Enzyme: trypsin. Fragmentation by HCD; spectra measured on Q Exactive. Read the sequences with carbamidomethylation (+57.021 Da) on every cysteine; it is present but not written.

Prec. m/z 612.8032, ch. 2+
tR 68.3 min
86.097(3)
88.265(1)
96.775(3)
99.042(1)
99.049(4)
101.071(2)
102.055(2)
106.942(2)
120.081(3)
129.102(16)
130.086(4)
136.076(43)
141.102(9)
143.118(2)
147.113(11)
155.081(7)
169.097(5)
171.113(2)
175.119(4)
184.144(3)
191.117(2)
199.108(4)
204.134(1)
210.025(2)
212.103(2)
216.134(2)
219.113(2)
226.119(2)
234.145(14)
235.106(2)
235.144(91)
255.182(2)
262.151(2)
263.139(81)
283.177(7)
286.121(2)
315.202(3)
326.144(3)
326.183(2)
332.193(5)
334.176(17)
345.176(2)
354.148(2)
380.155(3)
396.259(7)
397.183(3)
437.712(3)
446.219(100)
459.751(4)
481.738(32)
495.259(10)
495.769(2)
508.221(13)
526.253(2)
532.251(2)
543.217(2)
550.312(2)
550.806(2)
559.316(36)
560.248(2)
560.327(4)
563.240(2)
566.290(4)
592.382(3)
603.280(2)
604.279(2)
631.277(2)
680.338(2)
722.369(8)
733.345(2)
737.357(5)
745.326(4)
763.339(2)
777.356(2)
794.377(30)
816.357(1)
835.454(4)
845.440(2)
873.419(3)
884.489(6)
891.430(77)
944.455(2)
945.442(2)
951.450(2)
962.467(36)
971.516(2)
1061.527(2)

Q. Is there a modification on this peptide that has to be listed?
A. The answer is no.

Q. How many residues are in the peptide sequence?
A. The peptide has 12 residues.

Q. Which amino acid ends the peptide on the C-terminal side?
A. The residue is lysine (K).

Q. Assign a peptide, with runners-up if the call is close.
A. YVAPGGNAYGQK
Assignment confidence: secure
Also possible: none

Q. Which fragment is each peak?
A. 101.071 = Imm-Q, 129.102 = y1-H2O, 130.086 = y1-NH3, 136.076 = Imm-Y, 141.102 = int. AP-CO, 143.118 = int. VA-CO, 147.113 = y1, 155.081 = int. PG, 169.097 = int. AP, 171.113 = int. VA, 212.103 = int. PGG, 226.119 = int. APG, 235.106 = int. AY, 235.144 = a2, 263.139 = b2, 326.144 = int. PGGN, 332.193 = y3, 334.176 = b3, 397.183 = int. PGGNA, 446.219 = y9 2+, 481.738 = y10 2+, 495.259 = y4, 560.248 = int. PGGNAY, 566.290 = y5, 680.338 = y6, 737.357 = y7, 777.356 = y8-NH3, 794.377 = y8, 891.430 = y9, 945.442 = y10-NH3, 962.467 = y10, 1061.527 = y11

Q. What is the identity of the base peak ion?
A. Identity of m/z 446.219: y9 2+ - the last 9 residues (PGGNAYGQK), charge 2+.

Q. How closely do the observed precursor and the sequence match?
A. The mass error is -1.3 ppm, as the calculated m/z is 612.8040.

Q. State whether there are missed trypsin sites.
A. Count: 0.

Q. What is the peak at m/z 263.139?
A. The ion observed at m/z 263.139 is b2. It represents the first 2 residues (YV), charge 1+.